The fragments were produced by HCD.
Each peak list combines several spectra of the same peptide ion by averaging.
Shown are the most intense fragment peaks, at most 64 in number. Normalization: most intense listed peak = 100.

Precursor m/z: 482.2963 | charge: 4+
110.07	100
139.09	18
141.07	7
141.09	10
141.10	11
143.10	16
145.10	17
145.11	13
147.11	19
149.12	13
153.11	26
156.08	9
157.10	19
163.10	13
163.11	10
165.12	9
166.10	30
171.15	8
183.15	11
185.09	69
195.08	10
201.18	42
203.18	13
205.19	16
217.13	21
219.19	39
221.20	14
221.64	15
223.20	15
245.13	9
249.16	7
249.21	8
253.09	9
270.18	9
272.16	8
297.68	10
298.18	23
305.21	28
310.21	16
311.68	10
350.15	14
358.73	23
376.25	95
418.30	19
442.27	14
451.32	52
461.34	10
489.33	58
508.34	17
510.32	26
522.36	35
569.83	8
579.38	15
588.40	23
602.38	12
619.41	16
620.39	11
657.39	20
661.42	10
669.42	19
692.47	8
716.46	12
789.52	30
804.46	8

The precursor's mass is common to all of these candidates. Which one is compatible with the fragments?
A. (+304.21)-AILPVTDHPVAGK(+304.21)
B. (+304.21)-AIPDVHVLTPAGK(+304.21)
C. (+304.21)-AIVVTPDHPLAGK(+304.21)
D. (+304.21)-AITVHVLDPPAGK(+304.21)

The answer is C. How many b and y ions match? 6 for A, 5 for B, 9 for C and 5 for D.

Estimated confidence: 99%
Peaks accounted for: 110.07 -> H immonium, 298.18 -> internal VTP, 305.21 -> intact tag, 350.15 -> internal PDH, 376.25 -> b1, 451.32 -> y1, 461.34 -> a2, 489.33 -> b2, 508.34 -> y2, 569.83 -> y8(2+), 579.38 -> y3, 588.40 -> b3, 692.47 -> y4, 789.52 -> y5